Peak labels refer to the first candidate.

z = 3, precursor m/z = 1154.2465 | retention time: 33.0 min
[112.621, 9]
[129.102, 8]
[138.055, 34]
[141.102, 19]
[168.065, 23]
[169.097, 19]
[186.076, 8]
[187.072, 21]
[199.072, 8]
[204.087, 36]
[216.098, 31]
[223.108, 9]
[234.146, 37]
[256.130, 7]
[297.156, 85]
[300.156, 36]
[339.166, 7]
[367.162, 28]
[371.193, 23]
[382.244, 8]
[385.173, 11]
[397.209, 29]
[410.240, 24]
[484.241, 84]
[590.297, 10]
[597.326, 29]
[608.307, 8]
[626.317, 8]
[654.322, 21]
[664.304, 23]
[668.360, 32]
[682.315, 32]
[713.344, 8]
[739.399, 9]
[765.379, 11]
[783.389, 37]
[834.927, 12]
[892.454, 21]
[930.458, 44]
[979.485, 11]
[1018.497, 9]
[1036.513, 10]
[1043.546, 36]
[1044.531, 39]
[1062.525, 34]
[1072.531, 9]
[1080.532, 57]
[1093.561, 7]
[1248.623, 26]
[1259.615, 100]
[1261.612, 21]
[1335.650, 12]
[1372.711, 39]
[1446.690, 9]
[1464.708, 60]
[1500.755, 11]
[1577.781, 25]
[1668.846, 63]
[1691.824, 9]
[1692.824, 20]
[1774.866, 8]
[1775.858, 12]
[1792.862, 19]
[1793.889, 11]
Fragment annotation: y2 = 234.15; y3 = 397.21; y4 = 484.24; y5 = 597.33; y6 = 668.36; y7 = 783.39; y8 = 930.46; y9 = 1043.55; y11 = 1259.62; y12 = 1372.71; y13 = 1500.76; y15 = 1668.85; y15^2 = 834.93; b2 = 187.07; b3 = 300.16; b4 = 371.19; b7 = 682.32; b9 = 892.45; b10 = 979.49; b11 = 1080.53; b13 = 1248.62; b14 = 1335.65; b15 = 1464.71; b16 = 1577.78; b17 = 1691.82; b18 = 1792.86; y1-H2O = 129.10; y7-H2O = 765.38; b7-H2O = 664.30; b11-H2O = 1062.53; b15-H2O = 1446.69; b18-H2O = 1774.87; b18-NH3 = 1775.86; a7 = 654.32; PA-CO internal = 141.10; PA internal = 169.10; NT internal = 216.10; PAS internal = 256.13; PAQ internal = 297.16; PASE internal = 385.17; PAQI internal = 410.24; PAQISE internal = 626.32
Matches:
  DALASSHPLSTPASEINTPAQISELFDAISYSK	near certain, 99%
Mods: none
Elemental formula: C152H238N38O54
Precursor error: +3.8 ppm
Bond coverage: 24 of 32
Taxon: Homo sapiens
Observed mass: 3459.718 Da
Cleavage: one end was not made by the enzyme
Stretches of unproven order: D1-A2, S5-H7, P8-L9, P12-A13, P19-A20, S23-E24, S32-K33

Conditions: Species sampled: Homo sapiens. Experimental condition: material: sputum. Proteolytic enzyme: trypsin. The spectra were recorded on Q Exactive HF.